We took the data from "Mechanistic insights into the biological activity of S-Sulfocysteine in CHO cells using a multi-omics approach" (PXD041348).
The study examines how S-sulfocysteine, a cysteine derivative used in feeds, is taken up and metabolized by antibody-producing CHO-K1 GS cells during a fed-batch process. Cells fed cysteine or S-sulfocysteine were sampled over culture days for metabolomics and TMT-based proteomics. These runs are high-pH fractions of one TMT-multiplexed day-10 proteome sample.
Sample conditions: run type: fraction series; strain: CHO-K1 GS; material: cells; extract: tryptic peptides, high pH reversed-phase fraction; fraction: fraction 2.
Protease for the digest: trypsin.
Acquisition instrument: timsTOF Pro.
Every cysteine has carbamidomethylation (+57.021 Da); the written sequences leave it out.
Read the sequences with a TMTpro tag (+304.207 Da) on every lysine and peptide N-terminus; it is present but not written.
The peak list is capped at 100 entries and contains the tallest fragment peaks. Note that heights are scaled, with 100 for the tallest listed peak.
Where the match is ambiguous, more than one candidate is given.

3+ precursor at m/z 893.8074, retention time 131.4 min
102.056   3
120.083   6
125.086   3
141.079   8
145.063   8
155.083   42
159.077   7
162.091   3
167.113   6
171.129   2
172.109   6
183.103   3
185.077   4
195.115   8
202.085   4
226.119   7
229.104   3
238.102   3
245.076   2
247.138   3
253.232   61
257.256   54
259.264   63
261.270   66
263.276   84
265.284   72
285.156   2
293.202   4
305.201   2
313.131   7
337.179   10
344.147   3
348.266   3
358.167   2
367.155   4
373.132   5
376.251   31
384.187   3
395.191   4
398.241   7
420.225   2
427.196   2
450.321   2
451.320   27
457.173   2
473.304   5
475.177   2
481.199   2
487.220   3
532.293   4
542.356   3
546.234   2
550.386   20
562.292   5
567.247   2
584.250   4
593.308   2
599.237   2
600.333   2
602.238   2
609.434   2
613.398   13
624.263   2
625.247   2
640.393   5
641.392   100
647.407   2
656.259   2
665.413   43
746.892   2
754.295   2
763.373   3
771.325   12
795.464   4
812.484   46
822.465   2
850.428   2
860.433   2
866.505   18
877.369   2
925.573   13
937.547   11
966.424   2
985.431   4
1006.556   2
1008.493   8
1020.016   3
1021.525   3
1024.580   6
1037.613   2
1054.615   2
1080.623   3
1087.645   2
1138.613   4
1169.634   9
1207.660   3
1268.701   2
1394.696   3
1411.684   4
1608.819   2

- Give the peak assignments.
  451.320	y1
550.386	y2
665.413	y3
812.484	y4
925.573	y5
1054.615	y6
1169.634	y7
1268.701	y8
1020.016	y18++
376.251	b1
473.304	b2
641.392	b4
795.464	b6
866.505	b7
937.547	b8
1024.580	b9
1138.613	b11
647.407	y3-H2O
1006.556	b9-H2O
542.356	a3
613.398	a4
226.119	int(APG)
344.147	int(EVD)
384.187	int(PGAAS)
420.225	int(PPAPG)
102.056	Imm-E
120.083	Imm-F

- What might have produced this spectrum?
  {"APPAPGAASGGSGEVDELFDVK": 0.99}

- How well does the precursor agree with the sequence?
  Theoretical m/z = 893.8089, thus error = -1.7 ppm.